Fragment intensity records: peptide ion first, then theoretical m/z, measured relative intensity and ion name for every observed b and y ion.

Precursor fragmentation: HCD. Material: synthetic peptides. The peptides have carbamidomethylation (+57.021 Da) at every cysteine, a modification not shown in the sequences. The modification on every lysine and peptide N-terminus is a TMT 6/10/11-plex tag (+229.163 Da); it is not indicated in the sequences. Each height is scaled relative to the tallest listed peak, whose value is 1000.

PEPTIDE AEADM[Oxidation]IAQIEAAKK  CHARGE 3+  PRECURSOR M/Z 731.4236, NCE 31
301.207	430 "b1"
367.270	150 "y2(2+)"
376.276	710 "y1"
402.789	320 "y3(2+)"
430.250	440 "b2"
438.308	990 "y4(2+)"
501.287	150 "b3"
502.829	380 "y5(2+)"
559.371	430 "y6(2+)"
616.314	1000 "b4"
623.400	400 "y7(2+)"
658.919	480 "y8(2+)"
715.461	190 "y9(2+)"
733.534	380 "y2"
763.349	520 "b5"
788.978	280 "y10(2+)"
804.571	360 "y3"
846.492	100 "y11(2+)"
875.608	350 "y4"
876.433	220 "b6"
882.010	150 "y12(2+)"
908.998	90 "b13(2+)"
946.532	90 "y13(2+)"
947.471	260 "b7"
1004.650	530 "y5"
1075.529	120 "b8"
1117.734	160 "y6"
1245.793	110 "y7"

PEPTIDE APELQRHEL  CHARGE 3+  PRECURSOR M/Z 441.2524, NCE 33
132.102	160 "y1"
261.145	30 "y2"
301.207	960 "b1"
341.685	60 "y5(2+)"
462.777	740 "b6(2+)"
511.275	100 "y8(2+)"
527.303	1000 "b3"
531.306	610 "b7(2+)"
554.305	180 "y4"
595.828	170 "b8(2+)"
640.387	140 "b4"
682.363	280 "y5"
768.445	60 "b5"
795.447	110 "y6"
924.546	50 "b6"

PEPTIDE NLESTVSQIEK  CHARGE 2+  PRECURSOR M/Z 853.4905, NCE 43
344.213	1000 "b1"
376.276	520 "y1"
457.297	360 "b2"
505.318	270 "y2"
586.340	460 "b3"
618.402	140 "y3"
673.372	230 "b4"
774.419	240 "b5"
833.493	140 "y5"
873.488	110 "b6"
932.561	50 "y6"
960.520	80 "b7"
1033.609	20 "y7"
1088.578	50 "b8"
1120.641	40 "y8"
1201.663	20 "b9"
1249.684	20 "y9"
1330.705	10 "b10"

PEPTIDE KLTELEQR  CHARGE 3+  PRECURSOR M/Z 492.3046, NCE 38
175.119	350 "y1"
294.218	210 "b1(2+)"
303.178	910 "y2"
350.760	110 "b2(2+)"
401.284	140 "b3(2+)"
465.805	910 "b4(2+)"
522.347	590 "b5(2+)"
545.304	180 "y4"
586.868	1000 "b6(2+)"
650.897	230 "b7(2+)"
674.347	90 "y5"
775.394	110 "y6"
888.479	120 "y7"